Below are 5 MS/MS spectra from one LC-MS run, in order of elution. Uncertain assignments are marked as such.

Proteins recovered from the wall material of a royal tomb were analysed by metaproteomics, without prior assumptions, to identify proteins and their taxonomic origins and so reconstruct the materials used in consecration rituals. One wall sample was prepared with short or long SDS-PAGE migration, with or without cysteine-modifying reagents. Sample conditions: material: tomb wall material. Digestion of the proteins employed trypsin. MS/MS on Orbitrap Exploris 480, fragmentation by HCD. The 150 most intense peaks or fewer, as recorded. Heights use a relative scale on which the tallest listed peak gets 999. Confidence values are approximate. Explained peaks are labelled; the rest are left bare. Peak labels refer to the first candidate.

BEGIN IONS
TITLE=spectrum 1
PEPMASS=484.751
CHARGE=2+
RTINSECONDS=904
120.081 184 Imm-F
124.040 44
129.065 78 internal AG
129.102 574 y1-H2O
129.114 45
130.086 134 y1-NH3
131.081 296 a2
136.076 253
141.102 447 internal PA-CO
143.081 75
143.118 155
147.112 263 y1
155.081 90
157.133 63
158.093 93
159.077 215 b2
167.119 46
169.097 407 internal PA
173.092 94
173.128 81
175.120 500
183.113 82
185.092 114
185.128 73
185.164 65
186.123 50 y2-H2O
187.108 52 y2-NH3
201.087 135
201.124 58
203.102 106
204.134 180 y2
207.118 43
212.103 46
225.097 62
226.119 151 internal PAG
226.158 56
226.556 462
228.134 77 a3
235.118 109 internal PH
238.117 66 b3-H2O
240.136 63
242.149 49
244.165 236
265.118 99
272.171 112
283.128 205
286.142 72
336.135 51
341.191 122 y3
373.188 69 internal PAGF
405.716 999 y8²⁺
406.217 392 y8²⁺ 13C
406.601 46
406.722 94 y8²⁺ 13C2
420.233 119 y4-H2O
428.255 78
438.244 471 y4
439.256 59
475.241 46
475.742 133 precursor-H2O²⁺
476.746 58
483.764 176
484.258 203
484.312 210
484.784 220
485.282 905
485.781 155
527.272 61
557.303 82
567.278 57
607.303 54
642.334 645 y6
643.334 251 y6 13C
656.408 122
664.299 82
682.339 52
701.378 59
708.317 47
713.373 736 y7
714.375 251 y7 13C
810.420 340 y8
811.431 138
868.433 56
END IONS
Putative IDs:
* GTPAGFPHGK (99%)

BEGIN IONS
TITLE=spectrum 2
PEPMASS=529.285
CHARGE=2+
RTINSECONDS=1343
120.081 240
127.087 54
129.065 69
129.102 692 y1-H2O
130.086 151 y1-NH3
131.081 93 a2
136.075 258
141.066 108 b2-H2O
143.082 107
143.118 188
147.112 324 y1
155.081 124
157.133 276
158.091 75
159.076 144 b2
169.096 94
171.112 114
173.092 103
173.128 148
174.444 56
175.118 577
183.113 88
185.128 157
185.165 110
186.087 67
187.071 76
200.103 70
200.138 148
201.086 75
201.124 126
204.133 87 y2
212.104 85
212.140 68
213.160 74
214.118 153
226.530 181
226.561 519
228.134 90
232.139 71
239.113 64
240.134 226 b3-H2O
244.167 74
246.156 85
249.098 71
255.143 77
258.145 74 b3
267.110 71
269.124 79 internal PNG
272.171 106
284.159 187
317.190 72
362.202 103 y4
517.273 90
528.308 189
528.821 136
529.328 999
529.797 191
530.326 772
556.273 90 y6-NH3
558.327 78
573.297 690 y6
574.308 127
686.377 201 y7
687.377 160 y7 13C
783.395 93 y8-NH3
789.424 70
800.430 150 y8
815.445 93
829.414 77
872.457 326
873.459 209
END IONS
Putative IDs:
* GTVNLPNGTGK (95%)

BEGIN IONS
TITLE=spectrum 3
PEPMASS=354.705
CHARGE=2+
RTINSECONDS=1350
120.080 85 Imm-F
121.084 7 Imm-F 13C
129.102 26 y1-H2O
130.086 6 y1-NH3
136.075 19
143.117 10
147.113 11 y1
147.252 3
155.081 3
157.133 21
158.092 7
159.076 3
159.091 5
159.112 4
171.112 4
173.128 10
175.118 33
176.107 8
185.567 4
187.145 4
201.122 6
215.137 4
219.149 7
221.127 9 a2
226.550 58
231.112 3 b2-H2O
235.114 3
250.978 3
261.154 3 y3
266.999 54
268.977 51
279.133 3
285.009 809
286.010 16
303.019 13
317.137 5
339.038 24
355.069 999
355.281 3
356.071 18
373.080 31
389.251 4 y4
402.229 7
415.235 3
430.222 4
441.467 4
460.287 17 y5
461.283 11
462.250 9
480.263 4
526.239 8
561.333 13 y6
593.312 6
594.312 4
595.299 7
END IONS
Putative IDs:
* FTAKGGK (80%)
* something unlisted (20%)

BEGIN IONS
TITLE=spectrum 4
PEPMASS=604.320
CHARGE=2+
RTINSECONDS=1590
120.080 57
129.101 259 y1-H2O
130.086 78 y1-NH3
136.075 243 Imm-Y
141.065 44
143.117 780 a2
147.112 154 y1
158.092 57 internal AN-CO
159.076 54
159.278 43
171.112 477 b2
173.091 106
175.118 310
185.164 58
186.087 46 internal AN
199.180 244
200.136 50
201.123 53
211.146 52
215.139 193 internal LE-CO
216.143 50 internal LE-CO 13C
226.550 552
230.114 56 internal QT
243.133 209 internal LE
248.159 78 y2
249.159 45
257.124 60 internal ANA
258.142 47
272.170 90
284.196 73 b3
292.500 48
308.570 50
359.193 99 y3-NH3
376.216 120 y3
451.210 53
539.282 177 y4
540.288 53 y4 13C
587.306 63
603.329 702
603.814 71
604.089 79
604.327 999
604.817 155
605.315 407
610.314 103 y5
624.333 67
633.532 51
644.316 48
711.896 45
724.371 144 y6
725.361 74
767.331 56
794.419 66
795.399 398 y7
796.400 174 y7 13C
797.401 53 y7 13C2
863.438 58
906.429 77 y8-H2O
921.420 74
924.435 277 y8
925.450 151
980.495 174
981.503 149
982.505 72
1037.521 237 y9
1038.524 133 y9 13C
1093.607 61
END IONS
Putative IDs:
* AVLEANAYQTK (99%)

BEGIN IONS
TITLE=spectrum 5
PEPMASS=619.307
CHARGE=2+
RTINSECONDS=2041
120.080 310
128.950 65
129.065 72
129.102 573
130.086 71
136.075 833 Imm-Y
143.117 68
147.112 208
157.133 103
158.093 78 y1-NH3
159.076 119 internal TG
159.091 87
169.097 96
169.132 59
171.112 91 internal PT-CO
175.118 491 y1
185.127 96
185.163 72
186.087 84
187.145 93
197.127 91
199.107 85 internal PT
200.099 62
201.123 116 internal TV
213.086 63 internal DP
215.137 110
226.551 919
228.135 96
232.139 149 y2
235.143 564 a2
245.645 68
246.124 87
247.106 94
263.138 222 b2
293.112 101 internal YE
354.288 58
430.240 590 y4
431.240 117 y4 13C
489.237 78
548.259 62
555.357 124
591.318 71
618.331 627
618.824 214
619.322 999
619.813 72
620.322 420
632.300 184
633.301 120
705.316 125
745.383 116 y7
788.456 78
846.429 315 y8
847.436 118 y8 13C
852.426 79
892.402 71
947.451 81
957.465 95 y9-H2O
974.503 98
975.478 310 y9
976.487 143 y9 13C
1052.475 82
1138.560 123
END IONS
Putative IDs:
* VYETVTDPTGR (98%)